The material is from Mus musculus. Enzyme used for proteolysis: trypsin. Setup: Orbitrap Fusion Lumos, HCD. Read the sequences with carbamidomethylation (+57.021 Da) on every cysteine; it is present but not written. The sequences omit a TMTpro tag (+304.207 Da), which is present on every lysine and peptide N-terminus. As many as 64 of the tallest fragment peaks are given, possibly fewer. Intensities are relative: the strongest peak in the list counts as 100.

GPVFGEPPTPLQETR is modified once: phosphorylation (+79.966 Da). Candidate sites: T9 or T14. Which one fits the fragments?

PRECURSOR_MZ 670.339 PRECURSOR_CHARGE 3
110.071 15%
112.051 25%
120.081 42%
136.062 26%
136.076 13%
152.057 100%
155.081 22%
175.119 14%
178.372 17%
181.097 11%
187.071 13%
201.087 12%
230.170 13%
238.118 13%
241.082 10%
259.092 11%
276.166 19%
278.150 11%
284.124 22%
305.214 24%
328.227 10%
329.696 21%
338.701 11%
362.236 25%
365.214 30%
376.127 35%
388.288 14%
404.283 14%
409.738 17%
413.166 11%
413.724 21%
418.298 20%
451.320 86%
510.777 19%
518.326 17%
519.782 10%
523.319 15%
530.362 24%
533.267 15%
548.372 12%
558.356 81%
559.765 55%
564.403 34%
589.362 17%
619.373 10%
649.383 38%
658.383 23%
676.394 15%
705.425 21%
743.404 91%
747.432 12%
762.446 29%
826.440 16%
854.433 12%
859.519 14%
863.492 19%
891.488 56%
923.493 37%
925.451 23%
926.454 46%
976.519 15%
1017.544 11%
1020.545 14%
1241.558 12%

The peptide is GPVFGEPPT[+79.9663]PLQETR; the site is T9. Localization to T9 is in line with y2 at 276.166, y4 at 533.267 and y6 at 743.404; localization to T14 is not.

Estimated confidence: very strong, 99%
What each peak is:
120.081,F immonium
175.119,y1
276.166,y2
284.124,GEP internal
305.214,cleaved tag
362.236,b1
376.127,PPT[+79.9663] internal
413.724,y7-H3PO4^2
510.777,y9-H3PO4^2
530.362,a3
533.267,y4
558.356,b3
559.765,y9^2
705.425,b4
743.404,y6
762.446,b5
826.440,y7-H3PO4
863.492,a6
891.488,b6
923.493,y8-H3PO4
1020.545,y9-H3PO4